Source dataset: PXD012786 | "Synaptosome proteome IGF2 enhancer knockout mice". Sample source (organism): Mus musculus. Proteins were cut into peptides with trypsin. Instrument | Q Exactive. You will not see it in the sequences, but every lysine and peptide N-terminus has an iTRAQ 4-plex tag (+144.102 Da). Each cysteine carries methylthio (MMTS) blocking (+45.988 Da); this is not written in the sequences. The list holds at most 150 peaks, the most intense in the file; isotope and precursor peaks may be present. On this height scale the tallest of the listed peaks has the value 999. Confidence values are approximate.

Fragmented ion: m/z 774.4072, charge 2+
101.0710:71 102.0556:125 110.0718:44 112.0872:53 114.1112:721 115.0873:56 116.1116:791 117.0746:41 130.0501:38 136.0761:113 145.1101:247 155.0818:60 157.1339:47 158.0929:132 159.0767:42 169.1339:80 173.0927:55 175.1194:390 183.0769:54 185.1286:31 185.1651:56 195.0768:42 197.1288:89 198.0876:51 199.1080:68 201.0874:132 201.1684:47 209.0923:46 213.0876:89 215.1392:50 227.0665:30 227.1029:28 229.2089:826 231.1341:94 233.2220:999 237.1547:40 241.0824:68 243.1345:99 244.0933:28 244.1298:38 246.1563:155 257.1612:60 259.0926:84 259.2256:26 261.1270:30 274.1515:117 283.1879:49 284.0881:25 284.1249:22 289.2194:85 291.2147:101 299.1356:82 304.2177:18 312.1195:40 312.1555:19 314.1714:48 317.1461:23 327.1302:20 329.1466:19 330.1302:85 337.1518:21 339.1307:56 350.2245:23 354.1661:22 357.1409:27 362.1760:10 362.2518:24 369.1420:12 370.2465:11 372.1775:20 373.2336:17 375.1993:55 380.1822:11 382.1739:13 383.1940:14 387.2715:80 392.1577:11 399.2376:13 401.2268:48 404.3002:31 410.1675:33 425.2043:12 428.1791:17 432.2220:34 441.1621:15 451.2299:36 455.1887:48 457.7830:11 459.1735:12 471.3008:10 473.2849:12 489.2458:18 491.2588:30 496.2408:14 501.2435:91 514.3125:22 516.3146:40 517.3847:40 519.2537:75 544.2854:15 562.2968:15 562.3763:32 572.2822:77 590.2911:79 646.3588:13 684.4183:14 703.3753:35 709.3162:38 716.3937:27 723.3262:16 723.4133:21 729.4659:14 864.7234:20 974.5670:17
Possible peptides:
  ETGSAIEAEELVR, confident
Formula: C62[13C]3H110N17[15N]O25; Monoisotopic mass: 1546.7961 Da; Error: +2.5 ppm; Explained intensity: 42%; Bond coverage: 10 of 12; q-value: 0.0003; Species: Mus musculus; Residues whose order the peaks leave open: A8-E9, L11-V12
Peak identities:
102.0556 → imm E
112.0872 → imm R-NH3
114.1112 → reporter
116.1116 → reporter
145.1101 → intact tag
158.0929 → y1-NH3
175.1194 → y1
246.1563 → a1
257.1612 → y2-NH3
274.1515 → b1
312.1195 → int EAE-H2O
314.1714 → int AIE
317.1461 → int TGSA
330.1302 → int EAE
354.1661 → int EEL-H2O
370.2465 → y3-NH3
372.1775 → int EEL
375.1993 → b2
387.2715 → y3
432.2220 → b3
459.1735 → int EAEE
491.2588 → a4
501.2435 → b4-H2O
516.3146 → y4
519.2537 → b4
562.2968 → a5
572.2822 → b5-H2O
590.2911 → b5
703.3753 → b6
716.3937 → y6